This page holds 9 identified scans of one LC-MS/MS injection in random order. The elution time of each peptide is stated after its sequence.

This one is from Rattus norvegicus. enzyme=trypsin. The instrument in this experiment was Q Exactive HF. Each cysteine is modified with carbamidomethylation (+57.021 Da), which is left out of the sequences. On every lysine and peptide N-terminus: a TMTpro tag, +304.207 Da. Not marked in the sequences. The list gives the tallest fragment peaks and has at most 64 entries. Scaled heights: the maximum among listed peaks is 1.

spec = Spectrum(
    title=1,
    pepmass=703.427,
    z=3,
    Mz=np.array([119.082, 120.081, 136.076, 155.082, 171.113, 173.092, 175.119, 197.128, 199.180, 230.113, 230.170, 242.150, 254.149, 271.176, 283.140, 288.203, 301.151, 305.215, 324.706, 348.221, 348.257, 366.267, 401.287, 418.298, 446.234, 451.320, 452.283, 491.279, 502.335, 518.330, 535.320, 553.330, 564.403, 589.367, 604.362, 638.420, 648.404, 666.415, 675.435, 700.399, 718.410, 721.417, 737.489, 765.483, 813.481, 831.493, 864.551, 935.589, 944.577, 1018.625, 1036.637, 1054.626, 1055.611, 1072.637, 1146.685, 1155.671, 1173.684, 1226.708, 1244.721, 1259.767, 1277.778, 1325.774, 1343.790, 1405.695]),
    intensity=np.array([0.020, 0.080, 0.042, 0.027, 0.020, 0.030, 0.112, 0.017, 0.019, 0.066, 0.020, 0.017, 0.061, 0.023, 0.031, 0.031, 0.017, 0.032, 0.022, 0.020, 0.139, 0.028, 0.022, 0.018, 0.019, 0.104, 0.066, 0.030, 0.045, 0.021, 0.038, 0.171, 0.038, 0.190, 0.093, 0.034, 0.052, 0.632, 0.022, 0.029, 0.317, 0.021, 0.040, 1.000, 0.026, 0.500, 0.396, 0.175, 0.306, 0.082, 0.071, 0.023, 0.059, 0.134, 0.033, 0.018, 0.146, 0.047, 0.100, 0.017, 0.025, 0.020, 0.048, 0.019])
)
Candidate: FTIVVATQLLESTLLR (near certain)
Peak identities: 120.081: imm(F) | 155.082: AT-H2O internal | 171.113: VA internal | 173.092: AT internal | 175.119: y1 | 230.113: TQ internal | 242.150: QL internal | 271.176: y2-NH3 | 283.140: ATQ-H2O internal | 288.203: y2 | 301.151: ATQ internal | 305.215: whole tag | 401.287: y3 | 452.283: b1 | 502.335: y4 | 535.320: b2-H2O | 553.330: b2 | 589.367: y5 | 638.420: a3 | 648.404: b3-H2O | 666.415: b3 | 700.399: y6-H2O | 718.410: y6 | 737.489: a4 | 765.483: b4 | 813.481: y7-H2O | 831.493: y7 | 864.551: b5 | 935.589: b6 | 944.577: y8 | 1018.625: b7-H2O | 1036.637: b7 | 1054.626: y9-H2O | 1055.611: y9-NH3 | 1072.637: y9 | 1146.685: b8-H2O | 1155.671: y10-H2O | 1173.684: y10 | 1226.708: y11-H2O | 1244.721: y11 | 1259.767: b9-H2O | 1277.778: b9 | 1325.774: y12-H2O | 1343.790: y12
tR = 106.9 min

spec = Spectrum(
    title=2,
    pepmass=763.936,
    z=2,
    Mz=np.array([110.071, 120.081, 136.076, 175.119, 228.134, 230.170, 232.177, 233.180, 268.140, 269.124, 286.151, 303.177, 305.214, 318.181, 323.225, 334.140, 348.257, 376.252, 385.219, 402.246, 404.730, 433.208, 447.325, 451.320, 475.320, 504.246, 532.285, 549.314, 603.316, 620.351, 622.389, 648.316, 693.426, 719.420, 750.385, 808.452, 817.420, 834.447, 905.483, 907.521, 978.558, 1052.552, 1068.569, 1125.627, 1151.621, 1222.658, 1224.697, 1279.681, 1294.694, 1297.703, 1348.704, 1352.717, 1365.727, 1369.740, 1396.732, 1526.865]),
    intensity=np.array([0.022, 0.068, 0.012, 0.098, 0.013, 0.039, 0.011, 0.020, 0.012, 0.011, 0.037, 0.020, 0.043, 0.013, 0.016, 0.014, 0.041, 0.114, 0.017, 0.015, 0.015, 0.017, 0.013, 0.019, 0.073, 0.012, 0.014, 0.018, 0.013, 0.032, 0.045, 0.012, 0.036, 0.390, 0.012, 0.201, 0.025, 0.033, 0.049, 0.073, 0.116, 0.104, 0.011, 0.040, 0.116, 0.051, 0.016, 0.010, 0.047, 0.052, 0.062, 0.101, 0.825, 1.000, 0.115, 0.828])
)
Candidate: AVFADVAFVQR (near certain)
Peak identities: 120.081: imm(F) | 175.119: y1 | 286.151: y2-NH3 | 303.177: y2 | 305.214: whole tag | 318.181: VFA internal | 334.140: FAD internal | 348.257: a1 | 376.252: b1 | 385.219: y3-NH3 | 402.246: y3 | 433.208: VFAD internal | 447.325: a2 | 475.320: b2 | 532.285: y4-NH3 | 549.314: y4 | 620.351: y5 | 622.389: b3 | 693.426: b4 | 719.420: y6 | 808.452: b5 | 817.420: y7-NH3 | 834.447: y7 | 905.483: y8 | 907.521: b6 | 978.558: b7 | 1052.552: y9 | 1125.627: b8 | 1151.621: y10 | 1224.697: b9 | 1526.865: p
tR = 78.5 min

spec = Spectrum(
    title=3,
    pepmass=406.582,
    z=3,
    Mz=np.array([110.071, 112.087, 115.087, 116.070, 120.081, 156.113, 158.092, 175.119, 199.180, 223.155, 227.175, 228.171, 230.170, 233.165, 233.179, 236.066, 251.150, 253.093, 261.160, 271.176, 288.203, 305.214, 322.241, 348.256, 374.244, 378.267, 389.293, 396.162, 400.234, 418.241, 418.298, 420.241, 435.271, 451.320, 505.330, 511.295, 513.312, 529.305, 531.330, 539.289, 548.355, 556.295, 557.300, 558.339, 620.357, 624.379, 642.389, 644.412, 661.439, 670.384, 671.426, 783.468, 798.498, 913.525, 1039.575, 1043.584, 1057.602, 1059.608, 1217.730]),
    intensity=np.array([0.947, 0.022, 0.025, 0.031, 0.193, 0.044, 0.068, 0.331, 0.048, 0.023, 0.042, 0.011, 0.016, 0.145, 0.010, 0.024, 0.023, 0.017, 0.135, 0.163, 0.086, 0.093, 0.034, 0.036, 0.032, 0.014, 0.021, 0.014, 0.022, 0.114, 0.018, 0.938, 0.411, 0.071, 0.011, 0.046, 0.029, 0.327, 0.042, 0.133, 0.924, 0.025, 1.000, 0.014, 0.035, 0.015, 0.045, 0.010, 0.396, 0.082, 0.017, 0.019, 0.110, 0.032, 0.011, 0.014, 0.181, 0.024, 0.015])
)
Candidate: DHLLFLR (near certain)
Peak identities: 110.071: imm(H) | 112.087: imm(R-NH3) | 120.081: imm(F) | 158.092: y1-NH3 | 175.119: y1 | 199.180: LL-CO internal | 223.155: HL-CO internal | 227.175: LL internal | 233.165: LF-CO internal | 251.150: HL internal | 261.160: LF internal | 271.176: y2-NH3 | 288.203: y2 | 305.214: whole tag | 374.244: LLF internal | 418.241: y3-NH3 | 420.241: b1 | 435.271: y3 | 513.312: b6-H2O++ | 529.305: a2 | 531.330: y4-NH3 | 539.289: b2-H2O | 548.355: y4 | 557.300: b2 | 642.389: a3 | 644.412: y5-NH3 | 661.439: y5 | 670.384: b3 | 783.468: b4 | 798.498: y6 | 1217.730: p
tR = 57.4 min

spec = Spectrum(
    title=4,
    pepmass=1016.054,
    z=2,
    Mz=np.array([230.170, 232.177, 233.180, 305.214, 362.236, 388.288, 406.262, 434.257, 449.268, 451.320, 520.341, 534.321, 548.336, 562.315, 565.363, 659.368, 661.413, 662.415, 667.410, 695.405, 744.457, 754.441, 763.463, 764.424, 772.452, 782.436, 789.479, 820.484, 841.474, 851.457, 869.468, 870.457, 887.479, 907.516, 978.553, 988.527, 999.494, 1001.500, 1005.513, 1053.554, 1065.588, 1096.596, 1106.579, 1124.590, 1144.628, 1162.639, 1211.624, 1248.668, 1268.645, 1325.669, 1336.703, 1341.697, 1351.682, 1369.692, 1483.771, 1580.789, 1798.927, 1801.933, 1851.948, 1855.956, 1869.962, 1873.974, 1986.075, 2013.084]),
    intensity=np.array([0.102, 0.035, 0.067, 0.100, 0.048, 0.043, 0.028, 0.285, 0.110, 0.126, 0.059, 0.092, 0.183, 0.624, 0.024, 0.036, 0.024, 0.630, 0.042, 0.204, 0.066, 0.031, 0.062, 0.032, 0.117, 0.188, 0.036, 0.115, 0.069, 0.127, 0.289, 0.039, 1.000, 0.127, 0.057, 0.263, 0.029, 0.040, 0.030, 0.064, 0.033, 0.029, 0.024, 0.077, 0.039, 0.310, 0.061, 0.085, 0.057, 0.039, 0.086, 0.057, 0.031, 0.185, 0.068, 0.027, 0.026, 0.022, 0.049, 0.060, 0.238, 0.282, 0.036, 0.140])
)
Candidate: GSVFSSPSASGTPNK (near certain)
Peak identities: 305.214: whole tag | 362.236: b1 | 449.268: b2 | 451.320: y1 | 520.341: a3 | 548.336: b3 | 565.363: y2 | 662.415: y3 | 667.410: a4 | 695.405: b4 | 754.441: a5 | 763.463: y4 | 764.424: b5-H2O | 782.436: b5 | 820.484: y5 | 841.474: a6 | 851.457: b6-H2O | 869.468: b6 | 907.516: y6 | 978.553: y7 | 1053.554: b8 | 1065.588: y8 | 1096.596: a9 | 1106.579: b9-H2O | 1124.590: b9 | 1144.628: y9-H2O | 1162.639: y9 | 1211.624: b10 | 1268.645: b11 | 1336.703: y11 | 1341.697: a12 | 1351.682: b12-H2O | 1369.692: b12 | 1483.771: y12 | 1580.789: b14
tR = 50.4 min

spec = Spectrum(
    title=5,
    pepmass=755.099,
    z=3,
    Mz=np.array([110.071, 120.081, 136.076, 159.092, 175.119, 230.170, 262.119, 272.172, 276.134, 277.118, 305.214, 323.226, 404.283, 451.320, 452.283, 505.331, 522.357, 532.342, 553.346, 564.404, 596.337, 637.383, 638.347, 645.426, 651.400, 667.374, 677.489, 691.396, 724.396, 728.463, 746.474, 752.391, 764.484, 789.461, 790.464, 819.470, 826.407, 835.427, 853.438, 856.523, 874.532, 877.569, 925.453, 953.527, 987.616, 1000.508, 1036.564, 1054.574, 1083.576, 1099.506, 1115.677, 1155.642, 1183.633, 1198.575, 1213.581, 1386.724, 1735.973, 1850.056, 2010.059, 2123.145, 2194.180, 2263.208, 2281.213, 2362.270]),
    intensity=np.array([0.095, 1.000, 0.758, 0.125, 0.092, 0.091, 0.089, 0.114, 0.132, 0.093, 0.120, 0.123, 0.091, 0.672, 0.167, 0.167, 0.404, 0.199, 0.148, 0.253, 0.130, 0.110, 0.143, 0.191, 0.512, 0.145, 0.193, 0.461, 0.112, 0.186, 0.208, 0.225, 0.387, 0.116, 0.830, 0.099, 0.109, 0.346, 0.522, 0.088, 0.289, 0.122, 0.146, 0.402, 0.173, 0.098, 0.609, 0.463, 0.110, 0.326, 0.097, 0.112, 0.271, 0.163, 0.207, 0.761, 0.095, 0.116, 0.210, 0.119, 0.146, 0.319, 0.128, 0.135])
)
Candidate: LSADVYTFNALIEAK (near certain)
Peak identities: 120.081: imm(F) | 136.076: imm(Y) | 262.119: FN internal | 305.214: whole tag | 451.320: y1 | 505.331: b2 | 522.357: y2 | 651.400: y3 | 691.396: b4 | 746.474: y4-H2O | 764.484: y4 | 790.464: b5 | 877.569: y5 | 953.527: b6 | 1036.564: b7-H2O | 1054.574: b7 | 1183.633: b8-H2O | 1386.724: b10
Further peaks fit a co-eluting peptide: FMQDASDVM(+15.99)QLLLK/3 at m/z 755.08, with 564.404: y2 | 677.489: y3 | 826.407: b4 | 1099.506: b7 | 1198.575: b8
tR = 96.3 min

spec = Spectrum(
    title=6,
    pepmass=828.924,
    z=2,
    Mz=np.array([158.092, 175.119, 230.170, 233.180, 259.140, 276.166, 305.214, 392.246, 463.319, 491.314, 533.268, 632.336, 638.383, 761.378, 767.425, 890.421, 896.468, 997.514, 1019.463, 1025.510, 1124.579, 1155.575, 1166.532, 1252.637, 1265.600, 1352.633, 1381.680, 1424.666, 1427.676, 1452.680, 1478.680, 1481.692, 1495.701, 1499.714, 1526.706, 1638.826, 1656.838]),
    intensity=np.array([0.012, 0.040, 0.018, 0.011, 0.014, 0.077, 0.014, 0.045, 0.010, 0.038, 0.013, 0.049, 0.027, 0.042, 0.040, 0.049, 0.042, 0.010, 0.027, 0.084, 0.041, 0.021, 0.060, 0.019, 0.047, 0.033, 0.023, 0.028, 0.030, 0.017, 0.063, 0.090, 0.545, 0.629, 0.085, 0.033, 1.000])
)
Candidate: SVFEEEVQETR (near certain)
Peak identities: 158.092: y1-NH3 | 175.119: y1 | 259.140: y2-NH3 | 276.166: y2 | 305.214: whole tag | 392.246: b1 | 463.319: a2 | 491.314: b2 | 533.268: y4 | 632.336: y5 | 638.383: b3 | 761.378: y6 | 767.425: b4 | 890.421: y7 | 896.468: b5 | 997.514: a6 | 1019.463: y8 | 1025.510: b6 | 1124.579: b7 | 1166.532: y9 | 1252.637: b8 | 1265.600: y10 | 1381.680: b9 | 1656.838: p
tR = 53.2 min

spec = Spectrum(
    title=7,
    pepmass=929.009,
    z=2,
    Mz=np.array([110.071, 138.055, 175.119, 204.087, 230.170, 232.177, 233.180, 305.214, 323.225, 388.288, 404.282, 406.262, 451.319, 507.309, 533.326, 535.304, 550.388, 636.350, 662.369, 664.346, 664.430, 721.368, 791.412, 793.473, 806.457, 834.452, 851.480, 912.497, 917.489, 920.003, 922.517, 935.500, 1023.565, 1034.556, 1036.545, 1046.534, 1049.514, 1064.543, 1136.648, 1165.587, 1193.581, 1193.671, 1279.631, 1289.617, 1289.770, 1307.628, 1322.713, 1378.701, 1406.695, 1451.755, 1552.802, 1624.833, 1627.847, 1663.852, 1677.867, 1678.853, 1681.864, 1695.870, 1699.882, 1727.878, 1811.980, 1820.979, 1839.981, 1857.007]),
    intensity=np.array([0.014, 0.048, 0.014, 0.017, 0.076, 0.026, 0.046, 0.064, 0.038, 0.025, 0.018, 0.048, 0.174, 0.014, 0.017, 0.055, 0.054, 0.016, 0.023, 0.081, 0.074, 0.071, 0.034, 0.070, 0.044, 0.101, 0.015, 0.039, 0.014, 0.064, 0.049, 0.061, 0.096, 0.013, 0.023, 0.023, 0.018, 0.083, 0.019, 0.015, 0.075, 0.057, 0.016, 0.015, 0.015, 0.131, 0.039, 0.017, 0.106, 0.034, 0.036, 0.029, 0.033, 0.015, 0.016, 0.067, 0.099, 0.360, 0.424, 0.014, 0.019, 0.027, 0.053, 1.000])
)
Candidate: TEEGLTEENVK (near certain)
Peak identities: 305.214: whole tag | 406.262: b1 | 451.319: y1 | 507.309: a2 | 535.304: b2 | 550.388: y2 | 636.350: a3 | 664.346: b3 | 664.430: y3 | 721.368: b4 | 793.473: y4 | 806.457: a5 | 834.452: b5 | 917.489: b6-H2O | 920.003: p-H2O++ | 922.517: y5 | 935.500: b6 | 1023.565: y6 | 1036.545: a7 | 1046.534: b7-H2O | 1064.543: b7 | 1136.648: y7 | 1165.587: a8 | 1193.581: b8 | 1193.671: y8 | 1279.631: a9 | 1289.617: b9-H2O | 1307.628: b9 | 1322.713: y9 | 1378.701: a10 | 1406.695: b10 | 1451.755: y10 | 1857.007: p
tR = 46.5 min

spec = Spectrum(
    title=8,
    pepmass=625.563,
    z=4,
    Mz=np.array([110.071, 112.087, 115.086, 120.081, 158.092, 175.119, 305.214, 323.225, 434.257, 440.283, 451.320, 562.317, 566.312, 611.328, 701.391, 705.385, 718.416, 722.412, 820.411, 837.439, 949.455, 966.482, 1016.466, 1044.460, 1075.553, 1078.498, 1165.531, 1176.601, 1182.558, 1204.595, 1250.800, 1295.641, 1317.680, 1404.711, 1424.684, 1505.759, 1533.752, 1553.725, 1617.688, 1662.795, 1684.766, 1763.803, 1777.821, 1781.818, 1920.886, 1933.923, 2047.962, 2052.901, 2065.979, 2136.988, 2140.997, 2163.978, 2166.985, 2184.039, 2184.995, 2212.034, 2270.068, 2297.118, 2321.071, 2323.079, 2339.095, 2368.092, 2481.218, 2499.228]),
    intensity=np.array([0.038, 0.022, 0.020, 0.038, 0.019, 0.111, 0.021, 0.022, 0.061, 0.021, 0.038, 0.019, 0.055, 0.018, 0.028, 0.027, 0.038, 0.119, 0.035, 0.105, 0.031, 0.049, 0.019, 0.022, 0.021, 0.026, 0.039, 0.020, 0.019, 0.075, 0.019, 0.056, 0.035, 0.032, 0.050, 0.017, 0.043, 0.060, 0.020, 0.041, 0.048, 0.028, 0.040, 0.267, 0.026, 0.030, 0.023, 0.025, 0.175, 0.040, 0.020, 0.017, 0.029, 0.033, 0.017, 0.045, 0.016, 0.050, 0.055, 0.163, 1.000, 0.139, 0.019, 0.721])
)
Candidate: EQRPMEELSEEDRFMLR (near certain)
Peak identities: 112.087: imm(R-NH3) | 120.081: imm(F) | 158.092: y1-NH3 | 175.119: y1 | 305.214: whole tag | 434.257: b1 | 562.317: b2 | 566.312: y4 | 701.391: b3-NH3 | 705.385: y5-NH3 | 718.416: b3 | 722.412: y5 | 820.411: y6-NH3 | 837.439: y6 | 949.455: y7-NH3 | 966.482: y7 | 1075.553: b6 | 1078.498: y8-NH3 | 1165.531: y9-NH3 | 1176.601: a7 | 1182.558: y9 | 1204.595: b7 | 1295.641: y10 | 1317.680: b8 | 1404.711: b9 | 1424.684: y11 | 1505.759: a10 | 1533.752: b10 | 1553.725: y12 | 1662.795: b11 | 1684.766: y13 | 1763.803: y14-H2O | 1777.821: b12 | 1781.818: y14 | 1920.886: y15-NH3 | 1933.923: b13 | 2047.962: y16-H2O | 2065.979: y16 | 2184.039: a15 | 2212.034: b15 | 2499.228: p
tR = 56.1 min

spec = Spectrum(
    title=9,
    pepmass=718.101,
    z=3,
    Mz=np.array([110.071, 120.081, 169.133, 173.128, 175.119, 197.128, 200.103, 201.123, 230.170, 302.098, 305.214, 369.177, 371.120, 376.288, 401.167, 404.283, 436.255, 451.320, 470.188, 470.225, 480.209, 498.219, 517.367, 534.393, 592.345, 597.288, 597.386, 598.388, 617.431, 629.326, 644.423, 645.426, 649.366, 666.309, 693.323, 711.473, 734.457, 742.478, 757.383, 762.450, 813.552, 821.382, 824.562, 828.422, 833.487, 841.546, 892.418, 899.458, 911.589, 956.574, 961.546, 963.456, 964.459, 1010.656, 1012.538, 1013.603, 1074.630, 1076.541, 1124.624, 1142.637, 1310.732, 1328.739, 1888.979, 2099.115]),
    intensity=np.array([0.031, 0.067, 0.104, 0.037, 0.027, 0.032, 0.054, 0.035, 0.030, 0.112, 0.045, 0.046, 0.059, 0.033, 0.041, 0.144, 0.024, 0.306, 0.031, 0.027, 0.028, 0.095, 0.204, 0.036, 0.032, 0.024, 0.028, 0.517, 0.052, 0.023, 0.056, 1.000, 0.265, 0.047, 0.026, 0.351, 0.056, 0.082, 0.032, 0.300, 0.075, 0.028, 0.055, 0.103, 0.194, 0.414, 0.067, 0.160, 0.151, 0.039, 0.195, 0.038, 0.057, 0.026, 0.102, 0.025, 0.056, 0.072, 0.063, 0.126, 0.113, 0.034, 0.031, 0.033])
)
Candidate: VLQPVDGEVSILFK (near certain)
Peak identities: 120.081: imm(F) | 169.133: PV-CO internal | 173.128: SI-CO internal | 197.128: PV internal | 201.123: SI internal | 302.098: DGE internal | 305.214: whole tag | 369.177: PVDG internal | 376.288: a1 | 401.167: VDGE internal | 404.283: b1 | 451.320: y1 | 498.219: PVDGE internal | 517.367: b2 | 597.288: PVDGEV internal | 598.388: y2 | 617.431: a3 | 645.426: b3 | 711.473: y3 | 742.478: b4 | 813.552: a5 | 824.562: y4 | 841.546: b5 | 911.589: y5 | 956.574: b6 | 1010.656: y6 | 1013.603: b7 | 1124.624: b8-H2O | 1142.637: b8 | 1310.732: b10-H2O | 1328.739: b10
tR = 95.5 min